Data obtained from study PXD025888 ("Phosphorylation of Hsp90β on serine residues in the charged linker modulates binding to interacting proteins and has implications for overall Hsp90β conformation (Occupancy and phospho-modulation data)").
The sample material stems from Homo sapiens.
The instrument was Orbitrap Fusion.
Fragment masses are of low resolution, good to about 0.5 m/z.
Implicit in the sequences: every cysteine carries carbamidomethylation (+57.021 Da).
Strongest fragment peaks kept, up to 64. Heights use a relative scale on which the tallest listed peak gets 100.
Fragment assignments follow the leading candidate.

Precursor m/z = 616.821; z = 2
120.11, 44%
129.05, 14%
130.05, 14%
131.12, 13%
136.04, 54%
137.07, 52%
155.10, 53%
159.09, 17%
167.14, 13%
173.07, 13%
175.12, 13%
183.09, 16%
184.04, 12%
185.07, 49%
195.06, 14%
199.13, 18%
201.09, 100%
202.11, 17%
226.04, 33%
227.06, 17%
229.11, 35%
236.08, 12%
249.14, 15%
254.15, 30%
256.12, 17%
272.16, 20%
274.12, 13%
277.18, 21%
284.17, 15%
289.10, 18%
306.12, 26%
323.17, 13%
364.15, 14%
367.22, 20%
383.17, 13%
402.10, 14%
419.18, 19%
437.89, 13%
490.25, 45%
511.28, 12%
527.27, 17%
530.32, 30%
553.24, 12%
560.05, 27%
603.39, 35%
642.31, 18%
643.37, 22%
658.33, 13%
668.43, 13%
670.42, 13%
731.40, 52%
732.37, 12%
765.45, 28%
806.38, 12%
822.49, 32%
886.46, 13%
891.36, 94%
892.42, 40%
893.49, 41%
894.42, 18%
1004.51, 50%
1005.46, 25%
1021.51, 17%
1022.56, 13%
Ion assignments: imm(Y) (136.04) | y1-H2O (167.14) | y1 (185.07) | a2 (201.09) | b2 (229.11) | y2 (256.12) | y3 (419.18) | y4 (490.25) | y5 (603.39) | y6 (731.40) | y6 M+1 (732.37) | y7 (891.36) | y7 M+1 (892.42) | y8 (1004.51) | y8 M+1 (1005.46)
Candidates: {"DIICQIAYAR(+10)": "99%"}
Elemental formula: C47[13C]6H87N11[15N]4O16S
Calculated mass: 1231.6259 Da
Share of listed intensity explained: 40%
Source protein: Large ribosomal subunit protein uL18 (RPL5, P46777)
Location: 59-68
Species: Homo sapiens
Neutral mass: 1231.627 Da